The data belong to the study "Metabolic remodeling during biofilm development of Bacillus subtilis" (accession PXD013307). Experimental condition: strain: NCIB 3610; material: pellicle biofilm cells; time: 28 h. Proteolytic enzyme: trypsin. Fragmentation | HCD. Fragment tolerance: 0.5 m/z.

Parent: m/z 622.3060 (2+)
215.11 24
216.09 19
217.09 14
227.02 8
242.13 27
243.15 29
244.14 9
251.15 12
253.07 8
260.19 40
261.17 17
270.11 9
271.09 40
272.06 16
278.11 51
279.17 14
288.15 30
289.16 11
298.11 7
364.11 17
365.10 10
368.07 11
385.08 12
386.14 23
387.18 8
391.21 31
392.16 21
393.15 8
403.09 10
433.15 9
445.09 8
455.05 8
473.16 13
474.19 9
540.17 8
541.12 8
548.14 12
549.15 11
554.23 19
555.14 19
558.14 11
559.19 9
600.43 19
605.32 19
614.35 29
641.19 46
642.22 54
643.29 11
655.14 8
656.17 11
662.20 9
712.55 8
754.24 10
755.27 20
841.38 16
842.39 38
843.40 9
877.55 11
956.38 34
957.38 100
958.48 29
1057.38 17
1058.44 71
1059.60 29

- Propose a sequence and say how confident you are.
  WTDSISYLMK
Conf.: near certain, 99%

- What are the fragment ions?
  278.11 (y2 +MK) | 391.21 (y3 +L) | 554.23 (y4 +Y) | 641.19 (y5 +S) | 754.24 (y6 +I) | 841.38 (y7 +S) | 956.38 (y8 +D) | 1057.38 (y9 +T) | 288.15 (b2 +WT) | 403.09 (b3 +D) | 270.11 (b2-H2O) | 385.08 (b3-H2O) | 260.19 (a2)

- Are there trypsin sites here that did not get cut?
  Zero.

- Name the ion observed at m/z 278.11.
  The ion y2 gives the peak at m/z 278.11; it corresponds to the last 2 residues (MK), charge 1+.

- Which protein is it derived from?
  Polyketide biosynthesis malonyl CoA-acyl carrier protein transacylase PksC (pksC, O34825), residues 248 to 257.

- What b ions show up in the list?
  b2 and b3.